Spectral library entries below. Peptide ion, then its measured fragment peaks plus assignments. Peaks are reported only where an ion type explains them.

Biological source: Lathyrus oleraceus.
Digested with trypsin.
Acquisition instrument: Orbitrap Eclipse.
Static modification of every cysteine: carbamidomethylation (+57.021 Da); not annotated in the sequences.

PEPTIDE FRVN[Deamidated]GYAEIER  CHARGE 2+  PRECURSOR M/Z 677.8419
120.081 <11> immonium F
136.076 <4> immonium Y
158.092 <2> y1-NH3
175.119 <24> y1
287.150 <24> b2-NH3
304.176 <13> b2
375.251 <4> a3
400.221 <3> y3-NH3
403.246 <6> b3
417.246 <9> y3
501.246 <2> b4-NH3
518.273 <87> b4
526.249 <3> y9++
546.290 <2> y4
595.794 <4> y10-NH3++
617.325 <3> y5
668.838 <13> prec-H2O++
669.331 <8> prec-NH3++
738.359 <3> b6
780.389 <2> y6
809.391 <4> b7
837.408 <100> y7
910.439 <4> a8
934.425 <4> y8-H2O
935.403 <3> y8-NH3
938.434 <21> b8
952.435 <28> y8
1051.505 <24> b9
1180.557 <10> b10
Match probability: 0.99

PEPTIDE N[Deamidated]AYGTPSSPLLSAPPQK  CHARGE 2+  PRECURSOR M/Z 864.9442
129.102 <15> y1-H2O
136.075 <26> immonium Y
147.113 <4> y1
159.076 <11> a2
221.091 <7> internal YG
254.114 <4> internal PSS-H2O
272.124 <5> internal PSS
322.140 <6> a3
350.133 <5> b3
372.224 <9> y3
407.156 <4> b4
451.269 <6> y4-H2O
469.277 <69> y4
480.210 <6> a5
490.194 <25> b5-H2O
508.204 <8> b5
540.312 <10> y5
611.346 <14> y12++
627.345 <10> y6
681.378 <6> y14-H2O++
740.433 <5> y7
855.940 <5> prec-H2O++
950.567 <25> y9
1037.601 <8> y10
1124.627 <9> y11
1221.684 <100> y12
1340.648 <20> b14-NH3
1379.747 <6> y14
Match probability: 0.98

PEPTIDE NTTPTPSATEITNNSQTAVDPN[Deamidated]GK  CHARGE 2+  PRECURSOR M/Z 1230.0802
129.102 <3> y1-H2O
171.112 <4> internal AV
198.087 <3> b2-H2O
199.070 <4> b2-NH3
199.107 <6> internal TP
204.134 <15> y2
216.097 <23> b2
299.135 <6> b3-H2O
301.151 <3> y3-H2O
317.146 <3> b3
319.161 <13> y3
383.193 <3> internal PTPS
398.203 <15> y4-H2O
416.214 <100> y4
486.217 <6> internal PSATE
497.232 <3> b5-H2O
513.230 <3> y5-H2O
515.245 <3> b5
531.241 <17> y5
555.277 <2> internal PTPSAT
599.302 <5> internal PSATEI
630.309 <6> y6
684.324 <4> y7-NH3
701.345 <6> y7
802.392 <9> y8
964.443 <4> y19-NH3++
972.966 <4> y19++
1017.484 <5> y10
1072.002 <3> y21++
1131.521 <4> y11
1245.574 <5> y12
1346.613 <9> y13
1347.620 <10> y13 iso1
1459.699 <3> y14
1529.697 <7> b15
1530.705 <10> b15 iso1
Match probability: 0.99